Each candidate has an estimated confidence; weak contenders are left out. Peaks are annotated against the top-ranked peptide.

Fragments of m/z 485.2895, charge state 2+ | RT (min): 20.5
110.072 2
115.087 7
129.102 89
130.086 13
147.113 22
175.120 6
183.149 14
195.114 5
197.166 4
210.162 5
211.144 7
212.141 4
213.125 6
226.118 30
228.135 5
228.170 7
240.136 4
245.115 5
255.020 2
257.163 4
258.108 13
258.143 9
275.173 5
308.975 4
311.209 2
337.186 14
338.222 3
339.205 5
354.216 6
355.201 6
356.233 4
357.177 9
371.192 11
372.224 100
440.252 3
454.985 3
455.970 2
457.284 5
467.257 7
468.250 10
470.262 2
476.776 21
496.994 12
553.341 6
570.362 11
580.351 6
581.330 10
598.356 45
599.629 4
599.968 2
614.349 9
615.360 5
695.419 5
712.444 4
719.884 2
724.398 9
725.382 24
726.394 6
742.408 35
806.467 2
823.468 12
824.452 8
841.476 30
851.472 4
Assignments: y1 at 147.113; y2 at 275.173; y3 at 372.224; y5 at 614.349; y6 at 742.408; y7 at 841.476; b2 at 228.170; b3 at 356.233; b5 at 598.356; b7 at 823.468; y1-18 at 129.102; y1-17 at 130.086; y2-18 at 257.163; y2-17 at 258.143; y3-18 at 354.216; y3-17 at 355.201; y6-18 at 724.398; y6-17 at 725.382; y7-17 at 824.452; b2-18 at 210.162; b2-17 at 211.144; b3-18 at 338.222; b3-17 at 339.205; b4-18 at 467.257; b4-17 at 468.250; b5-18 at 580.351; b5-17 at 581.330; a5 at 570.362; precursor-17^2 at 476.776; internal PQ at 226.118; internal VQ at 228.135; internal QE at 258.108; internal VQE at 357.177; internal QEI at 371.192; internal VQEI at 470.262
Putative peptide: KVQEIPQK
Conf.: 99%
Modifications: none | Molecular formula: C43H76N12O13 | Theoretical neutral mass: 968.5655 Da | Matched intensity: 81% | Cleavages seen: 6 of 7 | From protein: GDP-mannose 4,6 dehydratase (GMDS, O60547) | Location: 161-168 | Species: Homo sapiens | Precursor neutral mass: 968.564 Da | Stretches of unproven order: E4-I5

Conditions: Sample from Homo sapiens. Fragment ions were generated by HCD.